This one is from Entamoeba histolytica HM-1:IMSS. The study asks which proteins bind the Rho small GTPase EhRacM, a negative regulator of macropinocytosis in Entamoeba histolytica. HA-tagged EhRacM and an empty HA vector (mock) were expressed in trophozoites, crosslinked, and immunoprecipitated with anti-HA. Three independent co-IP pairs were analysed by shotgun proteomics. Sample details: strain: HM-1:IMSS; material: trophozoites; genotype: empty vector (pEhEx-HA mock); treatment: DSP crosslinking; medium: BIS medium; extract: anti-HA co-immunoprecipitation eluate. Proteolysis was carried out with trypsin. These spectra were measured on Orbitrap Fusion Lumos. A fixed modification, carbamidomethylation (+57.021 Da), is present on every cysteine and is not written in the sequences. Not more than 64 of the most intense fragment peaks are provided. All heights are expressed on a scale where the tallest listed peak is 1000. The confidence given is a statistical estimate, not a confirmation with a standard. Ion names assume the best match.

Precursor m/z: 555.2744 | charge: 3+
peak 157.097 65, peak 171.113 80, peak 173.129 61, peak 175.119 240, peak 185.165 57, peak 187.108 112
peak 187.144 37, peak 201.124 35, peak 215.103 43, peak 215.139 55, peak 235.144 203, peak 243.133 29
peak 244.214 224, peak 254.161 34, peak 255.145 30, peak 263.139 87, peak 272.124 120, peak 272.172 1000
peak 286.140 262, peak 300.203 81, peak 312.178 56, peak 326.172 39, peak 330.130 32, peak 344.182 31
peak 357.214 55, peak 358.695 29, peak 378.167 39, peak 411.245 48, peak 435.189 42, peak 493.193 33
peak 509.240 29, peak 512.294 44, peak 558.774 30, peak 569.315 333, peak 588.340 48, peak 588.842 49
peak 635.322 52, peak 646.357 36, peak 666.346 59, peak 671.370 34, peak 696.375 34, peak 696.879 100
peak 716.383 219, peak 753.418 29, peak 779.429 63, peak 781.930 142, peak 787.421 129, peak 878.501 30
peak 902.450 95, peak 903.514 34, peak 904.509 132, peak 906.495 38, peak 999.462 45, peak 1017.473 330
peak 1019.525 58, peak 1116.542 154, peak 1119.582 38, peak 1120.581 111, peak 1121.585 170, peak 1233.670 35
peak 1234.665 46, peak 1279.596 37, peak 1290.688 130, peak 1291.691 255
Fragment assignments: 175.119 [y1], 312.178 [y2], 411.245 [y3], 512.294 [y4], 569.315 [y5], 716.383 [y6], 358.695 [y6^2+], 787.421 [y7], 902.450 [y8], 1017.473 [y9], 509.240 [y9^2+], 1116.542 [y10], 558.774 [y10^2+], 1279.596 [y11], 171.113 [b2], 286.140 [b3], 999.462 [y9-18], 272.124 [int(GDV)], 330.130 [int(VN[Deamidated]D)], 378.167 [int(DVY)], 435.189 [int(GDVY)], 493.193 [int(YVN[Deamidated]D)]
Assignment: LGDVYVN[Deamidated]DAFGTVHR [0.99]
Modifications: deamidation on N7 | Formula: C74H110N20O24 | Theoretical neutral mass: 1662.8002 Da | Matched intensity: 38% | Bonds covered: 13 of 14 | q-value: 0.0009 | Protein match: Phosphoglycerate kinase (EHI_188180, C4M192) | Location: 154-168 | Taxon: Entamoeba histolytica